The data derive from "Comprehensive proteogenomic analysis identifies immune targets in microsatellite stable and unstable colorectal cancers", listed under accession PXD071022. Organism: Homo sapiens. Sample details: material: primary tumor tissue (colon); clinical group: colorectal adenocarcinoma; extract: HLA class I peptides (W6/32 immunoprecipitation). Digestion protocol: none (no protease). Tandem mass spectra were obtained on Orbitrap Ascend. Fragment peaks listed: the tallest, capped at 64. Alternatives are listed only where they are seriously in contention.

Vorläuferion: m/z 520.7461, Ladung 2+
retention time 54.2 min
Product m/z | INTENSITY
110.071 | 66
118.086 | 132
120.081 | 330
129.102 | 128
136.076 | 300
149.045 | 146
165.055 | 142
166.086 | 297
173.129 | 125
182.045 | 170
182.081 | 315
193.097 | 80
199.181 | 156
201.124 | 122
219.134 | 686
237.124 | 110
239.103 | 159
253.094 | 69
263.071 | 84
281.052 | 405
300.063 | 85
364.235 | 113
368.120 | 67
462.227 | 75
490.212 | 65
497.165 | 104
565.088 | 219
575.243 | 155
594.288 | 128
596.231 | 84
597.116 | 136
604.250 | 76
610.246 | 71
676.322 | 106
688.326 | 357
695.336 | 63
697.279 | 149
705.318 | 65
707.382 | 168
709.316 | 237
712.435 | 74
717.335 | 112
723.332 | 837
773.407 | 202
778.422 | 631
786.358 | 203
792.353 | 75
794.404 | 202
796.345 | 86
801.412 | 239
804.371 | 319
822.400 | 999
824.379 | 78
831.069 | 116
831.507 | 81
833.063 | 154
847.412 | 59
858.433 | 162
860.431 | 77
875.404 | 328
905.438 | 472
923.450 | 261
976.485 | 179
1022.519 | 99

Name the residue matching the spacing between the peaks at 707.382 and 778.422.
Measured gap 71.040 versus residue mass 71.037: a match to alanine (A).

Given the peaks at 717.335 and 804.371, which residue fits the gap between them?
Gap of 87.036 observed, consistent with residue mass 87.032 for serine (S).

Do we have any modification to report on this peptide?
Yes. Mods: oxidation on M2.

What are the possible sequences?
1. DM(ox)ANRISAF: near certain

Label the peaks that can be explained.
778.422 y7, 120.081 immonium F, 875.404 b8, 804.371 b7, 166.086 y1, 786.358 b7-H2O, 707.382 y6, 717.335 b6, 237.124 y2, 263.071 b2, 604.250 b5, 847.412 a8

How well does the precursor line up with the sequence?
From the calculated m/z, 520.7451, an error of +1.9 ppm follows.

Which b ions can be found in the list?
b2, b5, b6, b7 and b8.

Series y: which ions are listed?
y1, y2, y6 and y7.